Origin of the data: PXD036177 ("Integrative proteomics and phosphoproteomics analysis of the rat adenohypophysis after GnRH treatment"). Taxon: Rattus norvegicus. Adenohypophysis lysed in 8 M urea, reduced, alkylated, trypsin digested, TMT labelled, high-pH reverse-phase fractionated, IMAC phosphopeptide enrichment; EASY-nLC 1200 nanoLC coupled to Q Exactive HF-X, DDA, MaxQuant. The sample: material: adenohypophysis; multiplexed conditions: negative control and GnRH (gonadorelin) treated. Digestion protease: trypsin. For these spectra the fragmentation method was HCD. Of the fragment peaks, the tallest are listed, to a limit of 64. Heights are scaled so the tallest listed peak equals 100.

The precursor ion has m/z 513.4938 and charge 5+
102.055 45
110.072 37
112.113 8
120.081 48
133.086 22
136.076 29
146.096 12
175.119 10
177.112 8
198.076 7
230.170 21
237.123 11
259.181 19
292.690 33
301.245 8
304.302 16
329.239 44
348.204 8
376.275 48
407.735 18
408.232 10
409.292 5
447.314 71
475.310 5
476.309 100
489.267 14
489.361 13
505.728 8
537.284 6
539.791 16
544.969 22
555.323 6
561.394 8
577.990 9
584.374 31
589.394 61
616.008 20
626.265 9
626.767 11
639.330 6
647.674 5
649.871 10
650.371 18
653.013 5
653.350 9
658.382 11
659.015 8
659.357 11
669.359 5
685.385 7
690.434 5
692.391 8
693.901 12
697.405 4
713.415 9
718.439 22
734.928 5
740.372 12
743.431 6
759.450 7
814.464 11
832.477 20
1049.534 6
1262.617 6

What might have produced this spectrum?
1. (tmt)-VFLENVIRDAVTYTEHAK(tmt) [0.99]

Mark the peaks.
102.055 (E immonium), 110.072 (H immonium), 120.081 (F immonium), 136.076 (Y immonium), 230.170 (intact tag), 292.690 (y3^2), 301.245 (a1), 329.239 (b1), 348.204 (y4-H2O^2), 376.275 (y1), 407.735 (y5^2), 447.314 (y2), 476.309 (b2), 489.267 (y6^2), 539.791 (y7^2), 544.969 (y12^3), 561.394 (a3), 577.990 (y13^3), 584.374 (y3), 589.394 (b3), 616.008 (y14^3), 649.871 (b9-NH3^2), 658.382 (b9^2), 659.015 (y15^3), 685.385 (b10-NH3^2), 693.901 (b10^2), 713.415 (y4), 718.439 (b4), 734.928 (b11-NH3^2), 743.431 (b11^2), 814.464 (y5), 832.477 (b5)

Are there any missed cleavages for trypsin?
1, after R8.

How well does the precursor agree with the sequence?
A theoretical m/z of 513.4915 puts the error at +4.5 ppm.

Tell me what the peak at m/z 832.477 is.
The identity of the m/z 832.477 peak is b5: the first 5 residues (VFLEN), charge 1+.